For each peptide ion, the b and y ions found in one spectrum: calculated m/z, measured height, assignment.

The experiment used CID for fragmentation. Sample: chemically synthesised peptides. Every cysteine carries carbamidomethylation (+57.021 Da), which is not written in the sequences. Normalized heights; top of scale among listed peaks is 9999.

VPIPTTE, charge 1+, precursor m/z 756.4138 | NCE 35
249.11 800 = y2+
310.21 200 = b3+
350.16 200 = y3+
447.21 9999 = y4+
508.31 300 = b5+
560.29 1000 = y5+
609.36 400 = b6+
657.35 600 = y6+

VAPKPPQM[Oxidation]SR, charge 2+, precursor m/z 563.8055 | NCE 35
366.18 3601 = y6++
430.23 100 = y7++
478.75 9999 = y8++
514.27 1100 = y9++
634.30 400 = y5+
731.35 8700 = y6+
859.45 200 = y7+
956.50 500 = y8+

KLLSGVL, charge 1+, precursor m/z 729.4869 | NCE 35
242.19 100 = b2+
355.27 800 = b3+
375.22 100 = y4+
442.30 1200 = b4+
488.31 600 = y5+
499.32 800 = b5+
598.39 9999 = b6+
601.39 400 = y6+

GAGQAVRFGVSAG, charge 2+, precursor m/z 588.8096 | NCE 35
186.09 400 = b3+
234.11 2199 = y3+
314.15 800 = b4+
333.18 800 = y4+
385.18 1400 = b5+
390.20 900 = y5+
422.72 500 = b9++
432.24 300 = y9++
472.26 4199 = b10++
484.25 3601 = b6+
496.27 1000 = y10++
515.78 9999 = b11++
524.78 3701 = y11++
537.27 6401 = y6+
551.29 8300 = b12++
560.30 600 = y12++
640.35 4799 = b7+
693.37 6899 = y7+
787.42 2500 = b8+
792.44 3999 = y8+
844.44 1999 = b9+
863.47 3601 = y9+
943.51 9799 = b10+
991.53 200 = y10+
1030.54 700 = b11+
1048.55 200 = y11+

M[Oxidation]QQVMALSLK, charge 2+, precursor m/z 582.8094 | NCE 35
260.20 833 = y2+
276.10 3125 = b2+
347.23 4582 = y3+
404.16 2500 = b3+
445.26 208 = y8++
460.31 2291 = y4+
503.23 2917 = b4+
509.29 208 = y9++
531.35 3750 = y5+
634.27 1042 = b5+
662.39 7084 = y6+
705.31 1250 = b6+
761.46 7499 = y7+
818.39 2084 = b7+
889.52 9999 = y8+
905.42 1042 = b8+
1017.58 833 = y9+
1018.51 833 = b9+